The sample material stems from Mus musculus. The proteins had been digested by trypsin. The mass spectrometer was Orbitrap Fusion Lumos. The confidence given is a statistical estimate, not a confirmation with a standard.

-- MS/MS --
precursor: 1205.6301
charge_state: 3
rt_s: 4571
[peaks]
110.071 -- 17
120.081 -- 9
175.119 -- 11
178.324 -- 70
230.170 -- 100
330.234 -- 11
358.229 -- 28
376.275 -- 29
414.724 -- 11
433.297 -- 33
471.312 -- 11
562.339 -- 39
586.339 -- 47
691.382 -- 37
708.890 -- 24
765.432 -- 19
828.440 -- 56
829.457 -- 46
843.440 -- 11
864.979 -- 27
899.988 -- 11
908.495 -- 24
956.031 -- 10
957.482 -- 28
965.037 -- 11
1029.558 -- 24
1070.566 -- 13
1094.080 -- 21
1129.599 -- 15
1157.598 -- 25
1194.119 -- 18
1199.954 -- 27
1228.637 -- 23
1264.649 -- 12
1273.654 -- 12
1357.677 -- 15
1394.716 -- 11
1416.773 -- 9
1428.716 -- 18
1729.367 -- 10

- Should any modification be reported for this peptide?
  Yes. On the peptide: a TMT 6/10/11-plex tag on the N-terminus, a TMT 6/10/11-plex tag on K6 and a TMT 6/10/11-plex tag on K26.

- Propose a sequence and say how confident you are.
  * (tmt)-QIDQEK(tmt)SELQASLEEAEASLEHEEGK(tmt) (high)

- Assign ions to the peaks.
  whole tag 230.17
y5 828.44
b3 586.34
b10^2+ 829.46
y3 562.34
y4 691.38
y2 433.30
y1 376.28
b1 358.23
y6 957.48
b11^2+ 864.98
parent-17^3+ 1199.95
y8 1157.60
b12^2+ 908.50
b8^2+ 708.89
b14^2+ 1029.56
y9 1228.64
b15^2+ 1094.08
b9^2+ 765.43
y11 1428.72
b17^2+ 1194.12
H immonium 110.07
b16^2+ 1129.60
y10 1357.68
y7 1070.57
b19-17^2+ 1264.65
a1 330.23
y5^2+ 414.72
b12-17^2+ 899.99
b5 843.44
b2 471.31
b13^2+ 965.04
b13-18^2+ 956.03
b8 1416.77

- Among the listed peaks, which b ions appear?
  b1, b2, b3, b5, b8, b9, b10, b11, b12, b13, b14, b15, b16 and b17.